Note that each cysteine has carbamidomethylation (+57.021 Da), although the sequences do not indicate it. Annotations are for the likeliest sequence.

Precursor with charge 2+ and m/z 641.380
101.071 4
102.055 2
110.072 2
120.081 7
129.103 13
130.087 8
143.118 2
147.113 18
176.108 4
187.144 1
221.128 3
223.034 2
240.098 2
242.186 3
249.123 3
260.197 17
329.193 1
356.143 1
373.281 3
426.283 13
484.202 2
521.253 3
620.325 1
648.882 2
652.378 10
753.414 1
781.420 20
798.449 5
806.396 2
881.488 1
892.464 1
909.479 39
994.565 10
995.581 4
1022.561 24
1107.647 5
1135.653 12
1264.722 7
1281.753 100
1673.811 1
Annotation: y(1) = 147.113 | y(2) = 260.197 | y(3) = 373.281 | b(4) = 426.283 | b(6) = 652.378 | b(7) = 781.420 | b(8) = 909.479 | b(9) = 1022.561 | b(10) = 1135.653 | y(1)-H2O = 129.103 | y(1)-NH3 = 130.087 | y(2)-H2O = 242.186 | y(10)-H2O = 1107.647 | a(8) = 881.488 | a(9) = 994.565 | parent = 1281.753 | int PEE = 356.143 | int PEEQ = 484.202 | immonium Q = 101.071 | immonium E = 102.055
Leading candidate: RVGLPEEQILK [almost certain]
PTMs: none; Calculated monoisotopic mass: 1280.7452 Da; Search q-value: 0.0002; Observed mass: 1280.745 Da; Order taken from the database: R1-L4, P5-E6

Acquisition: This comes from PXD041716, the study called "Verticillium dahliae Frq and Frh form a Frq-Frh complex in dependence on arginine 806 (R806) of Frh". The sample is from Verticillium dahliae JR2. Conditions of this sample: strain: JR2; material: mycelium; medium: simulated xylem medium; time: 2 days; extract: GFP pull-down eluate. Digest: trypsin. Recorded on Q Exactive HF. Fragment m/z values are singly charged equivalents where a charge could be assigned, and as recorded otherwise.